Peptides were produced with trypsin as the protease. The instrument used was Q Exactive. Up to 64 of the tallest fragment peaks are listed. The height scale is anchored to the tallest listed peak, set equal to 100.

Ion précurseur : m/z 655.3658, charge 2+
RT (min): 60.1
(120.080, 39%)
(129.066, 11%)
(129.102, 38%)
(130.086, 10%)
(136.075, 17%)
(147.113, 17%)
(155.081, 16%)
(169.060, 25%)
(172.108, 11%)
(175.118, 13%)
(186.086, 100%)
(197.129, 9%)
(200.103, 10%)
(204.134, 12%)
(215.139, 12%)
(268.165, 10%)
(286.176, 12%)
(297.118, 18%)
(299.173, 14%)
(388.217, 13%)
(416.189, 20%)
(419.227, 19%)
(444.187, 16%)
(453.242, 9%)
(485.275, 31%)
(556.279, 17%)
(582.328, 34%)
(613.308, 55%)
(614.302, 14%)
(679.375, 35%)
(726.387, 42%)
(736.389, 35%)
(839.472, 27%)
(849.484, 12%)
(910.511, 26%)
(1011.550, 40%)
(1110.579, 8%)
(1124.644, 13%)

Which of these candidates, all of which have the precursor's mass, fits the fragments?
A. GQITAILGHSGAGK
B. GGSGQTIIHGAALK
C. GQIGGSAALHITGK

Candidate A.

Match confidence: 0.85
Alternatives: GQITALLGHSGAGK 0.15
Peak annotations (first sequence): y1 at 147.113, y2 at 204.134, y5 at 419.227, y6 at 556.279, y7 at 613.308, y8 at 726.387, y9 at 839.472, y10 at 910.511, y11 at 1011.550, y12 at 1124.644, b2 at 186.086, b3 at 299.173, y1-H2O at 129.102, y1-NH3 at 130.086, b2-NH3 at 169.060, b5-H2O at 453.242, internal GA at 129.066, internal IT-H2O at 197.129, internal IT at 215.139, internal ITA-H2O at 268.165, internal ITA at 286.176